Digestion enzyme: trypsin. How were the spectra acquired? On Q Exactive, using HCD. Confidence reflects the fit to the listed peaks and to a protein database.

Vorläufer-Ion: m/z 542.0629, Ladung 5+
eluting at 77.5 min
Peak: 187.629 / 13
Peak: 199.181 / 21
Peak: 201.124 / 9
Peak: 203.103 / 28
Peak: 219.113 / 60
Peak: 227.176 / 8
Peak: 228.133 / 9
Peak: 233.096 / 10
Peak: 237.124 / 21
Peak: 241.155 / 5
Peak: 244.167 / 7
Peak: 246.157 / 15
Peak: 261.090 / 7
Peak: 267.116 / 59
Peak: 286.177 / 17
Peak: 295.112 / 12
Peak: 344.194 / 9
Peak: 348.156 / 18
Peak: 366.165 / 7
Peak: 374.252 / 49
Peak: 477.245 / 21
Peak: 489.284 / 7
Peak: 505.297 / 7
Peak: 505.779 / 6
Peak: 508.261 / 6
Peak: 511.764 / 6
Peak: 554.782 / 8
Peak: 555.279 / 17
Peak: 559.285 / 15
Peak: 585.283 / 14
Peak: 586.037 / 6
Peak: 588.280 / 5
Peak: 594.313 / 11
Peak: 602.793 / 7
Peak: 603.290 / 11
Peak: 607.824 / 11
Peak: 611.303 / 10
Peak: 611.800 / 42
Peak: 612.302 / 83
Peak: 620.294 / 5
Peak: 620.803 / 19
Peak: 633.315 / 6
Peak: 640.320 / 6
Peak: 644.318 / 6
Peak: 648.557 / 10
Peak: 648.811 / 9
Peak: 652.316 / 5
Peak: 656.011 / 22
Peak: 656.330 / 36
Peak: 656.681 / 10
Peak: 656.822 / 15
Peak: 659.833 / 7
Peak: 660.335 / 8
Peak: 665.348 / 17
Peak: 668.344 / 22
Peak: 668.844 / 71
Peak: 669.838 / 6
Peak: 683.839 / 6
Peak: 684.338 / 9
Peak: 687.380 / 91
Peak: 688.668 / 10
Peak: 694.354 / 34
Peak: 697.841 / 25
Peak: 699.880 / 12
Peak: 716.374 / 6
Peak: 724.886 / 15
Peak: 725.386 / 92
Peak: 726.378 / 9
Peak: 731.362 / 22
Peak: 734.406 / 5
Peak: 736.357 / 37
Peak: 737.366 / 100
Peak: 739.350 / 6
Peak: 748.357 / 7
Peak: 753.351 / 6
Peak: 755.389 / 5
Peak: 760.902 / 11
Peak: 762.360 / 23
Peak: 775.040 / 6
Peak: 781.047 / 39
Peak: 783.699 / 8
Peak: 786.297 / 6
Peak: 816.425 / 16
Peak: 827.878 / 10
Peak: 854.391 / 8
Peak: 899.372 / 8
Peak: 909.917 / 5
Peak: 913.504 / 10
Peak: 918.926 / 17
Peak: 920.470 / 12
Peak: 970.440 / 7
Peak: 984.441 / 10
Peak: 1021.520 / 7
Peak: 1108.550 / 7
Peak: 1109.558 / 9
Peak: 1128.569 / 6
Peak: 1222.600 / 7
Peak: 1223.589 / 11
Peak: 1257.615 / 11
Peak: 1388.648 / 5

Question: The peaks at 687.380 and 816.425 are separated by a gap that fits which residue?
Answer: Difference 129.045, in line with glutamate (E) (residue mass 129.043).

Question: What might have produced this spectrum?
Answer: TTYMEDGQIRSIAATDHEPTDARK - confident

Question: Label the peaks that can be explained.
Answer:
y20 3+: 737.366
y6: 687.380
y3: 374.252
y11-H2O 2+: 611.800
y21 3+: 781.047
y19 3+: 694.354
b2: 203.103
y18 3+: 656.011
y8 2+: 477.245
y11 2+: 620.803
b3-H2O: 348.156
y7: 816.425
y10 2+: 585.283
y3 2+: 187.629
y16 3+: 594.313
y6 2+: 344.194
b3: 366.165
y4: 489.284

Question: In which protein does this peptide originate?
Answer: Glutamyl aminopeptidase (Enpep, P16406), residues 198 to 221.

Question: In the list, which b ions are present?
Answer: b2 and b3.